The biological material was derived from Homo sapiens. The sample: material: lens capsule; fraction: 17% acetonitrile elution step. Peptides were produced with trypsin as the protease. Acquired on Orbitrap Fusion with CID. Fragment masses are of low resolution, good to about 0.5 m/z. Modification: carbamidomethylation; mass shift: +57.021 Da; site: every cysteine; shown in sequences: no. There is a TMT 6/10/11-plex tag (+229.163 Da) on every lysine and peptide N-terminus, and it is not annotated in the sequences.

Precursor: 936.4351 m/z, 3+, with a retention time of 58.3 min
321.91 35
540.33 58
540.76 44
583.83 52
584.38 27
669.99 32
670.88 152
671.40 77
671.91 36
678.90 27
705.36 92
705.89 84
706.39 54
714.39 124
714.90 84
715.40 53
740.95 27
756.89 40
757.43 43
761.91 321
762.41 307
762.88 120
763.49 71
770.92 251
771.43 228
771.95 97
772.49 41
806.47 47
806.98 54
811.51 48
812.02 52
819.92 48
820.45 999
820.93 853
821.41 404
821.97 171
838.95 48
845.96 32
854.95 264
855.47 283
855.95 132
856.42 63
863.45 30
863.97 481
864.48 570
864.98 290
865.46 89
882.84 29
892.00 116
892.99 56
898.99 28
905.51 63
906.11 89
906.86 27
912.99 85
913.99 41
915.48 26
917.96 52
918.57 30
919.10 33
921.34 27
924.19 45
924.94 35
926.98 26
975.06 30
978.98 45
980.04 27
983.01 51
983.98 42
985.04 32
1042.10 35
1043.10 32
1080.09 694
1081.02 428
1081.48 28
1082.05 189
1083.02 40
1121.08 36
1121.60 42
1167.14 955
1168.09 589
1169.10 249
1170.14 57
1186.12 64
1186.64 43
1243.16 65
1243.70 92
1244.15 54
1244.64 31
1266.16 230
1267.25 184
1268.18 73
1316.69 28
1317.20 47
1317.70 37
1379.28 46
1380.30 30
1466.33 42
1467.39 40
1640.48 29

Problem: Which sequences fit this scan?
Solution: MHTAAGDEGGGQSLVSPGSCLEDFR, probability 99%

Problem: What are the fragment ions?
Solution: y2 at 321.91, b4 at 669.99, b12^2 at 670.88, y5 at 678.90, b13-18^2 or b13-17^2 at 705.89, b13^2 at 714.39, b5 at 740.95, b14^2 at 770.92, b15^2 at 820.45, y6 at 838.95, y16^2 at 854.95, b16-18^2 or b16-17^2 at 855.47, b16^2 at 864.48, b17^2 or b7 at 912.99, y8 at 983.01, b8 at 1042.10, y9 at 1080.09, y9 M+1 at 1081.02, y10 at 1167.14, y10 M+1 at 1168.09, b23^2 at 1243.70, y11 at 1266.16, y11 M+1 at 1267.25, y12 at 1379.28, y12 M+1 at 1380.30, y13 at 1466.33, y13 M+1 at 1467.39, b15 at 1640.48

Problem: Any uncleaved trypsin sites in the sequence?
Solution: No, none.

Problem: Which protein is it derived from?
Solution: Collagen alpha-2(IV) chain (COL4A2, P08572), residues 1627 to 1651.

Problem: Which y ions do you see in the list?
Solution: y2, y5, y6, y8, y9, y10, y11, y12, y13 and y16.

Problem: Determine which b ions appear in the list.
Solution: b4, b5, b8, b12, b13, b14, b15, b16 and b23.